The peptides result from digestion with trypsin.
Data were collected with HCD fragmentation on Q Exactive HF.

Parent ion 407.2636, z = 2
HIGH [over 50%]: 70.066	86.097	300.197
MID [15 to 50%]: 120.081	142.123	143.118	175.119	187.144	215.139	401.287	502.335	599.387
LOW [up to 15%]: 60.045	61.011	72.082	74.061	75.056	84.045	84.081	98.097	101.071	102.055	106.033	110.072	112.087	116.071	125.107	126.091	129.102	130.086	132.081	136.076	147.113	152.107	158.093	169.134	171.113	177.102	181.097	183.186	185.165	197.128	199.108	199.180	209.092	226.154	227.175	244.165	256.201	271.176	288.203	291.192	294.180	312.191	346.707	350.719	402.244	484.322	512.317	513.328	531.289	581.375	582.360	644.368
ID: LTPTILR 99%
Elemental formula: C37H68N10O10; Error: +0.8 ppm; Intensity explained: 69%; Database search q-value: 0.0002
Fragment ions: y1 +R at 175.12, y2 +L at 288.20, y3 +I at 401.29, y4 +T at 502.34, y5 +P at 599.39, y5^2 at 300.20, y6^2 +T at 350.72, b2 +LT at 215.14, b3 +P at 312.19, y1-NH3 at 158.09, y2-NH3 at 271.18, y4-H2O at 484.32, y5-H2O at 581.38, y5-NH3 at 582.36, y5-H2O^2 at 291.19, b2-H2O at 197.13, b3-H2O at 294.18, a2 at 187.14, internal TP-CO at 171.11, internal TP-H2O at 181.10, internal TP at 199.11, internal IL-CO at 199.18, internal IL at 227.18, immonium P at 70.07, immonium T at 74.06, immonium L/I at 86.10, immonium R-NH3 at 112.09